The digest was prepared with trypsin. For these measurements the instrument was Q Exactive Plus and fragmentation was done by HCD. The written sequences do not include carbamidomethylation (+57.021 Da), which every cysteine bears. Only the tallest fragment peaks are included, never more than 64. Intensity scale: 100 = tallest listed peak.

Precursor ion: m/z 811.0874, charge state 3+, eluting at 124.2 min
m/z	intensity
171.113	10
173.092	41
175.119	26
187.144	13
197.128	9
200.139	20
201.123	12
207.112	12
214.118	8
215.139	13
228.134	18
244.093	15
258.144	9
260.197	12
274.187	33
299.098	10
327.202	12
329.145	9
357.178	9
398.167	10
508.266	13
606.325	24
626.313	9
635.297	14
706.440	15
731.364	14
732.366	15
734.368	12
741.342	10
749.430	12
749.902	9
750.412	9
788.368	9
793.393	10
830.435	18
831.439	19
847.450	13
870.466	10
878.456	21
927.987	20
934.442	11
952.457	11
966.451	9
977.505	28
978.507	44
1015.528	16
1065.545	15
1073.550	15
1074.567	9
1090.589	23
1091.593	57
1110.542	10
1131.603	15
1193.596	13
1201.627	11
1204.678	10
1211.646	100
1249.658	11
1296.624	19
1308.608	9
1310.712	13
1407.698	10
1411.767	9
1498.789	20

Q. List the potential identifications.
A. TAIGSFN(deam)GALSTVPVHEMGTTVIK
Match probability: 98%
Not ruled out: none in contention

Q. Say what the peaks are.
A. {"b2": 173.09, "int. N(deam)GA": 244.09, "int. IGS": 258.14, "y2": 260.20, "int. N(deam)GAL": 357.18, "y9 2+": 508.27, "y11 2+": 606.33, "y7": 749.43, "y14 2+": 749.90, "y17 2+": 870.47, "y8": 878.46, "y18 2+": 927.99, "y9": 1015.53, "y21 2+": 1073.55, "y11": 1211.65, "y12": 1310.71, "y13": 1411.77, "y14": 1498.79}

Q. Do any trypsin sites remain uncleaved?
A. None were missed.

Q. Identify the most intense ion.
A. m/z 1211.646 represents y11, namely the last 11 residues (PVHEMGTTVIK), charge 1+.

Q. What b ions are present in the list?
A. b2.

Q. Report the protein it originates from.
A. Acetyl-CoA acetyltransferase, cytosolic (Acat2, Q8CAY6), residues 16 to 39; number of other genes with the same peptide: 1.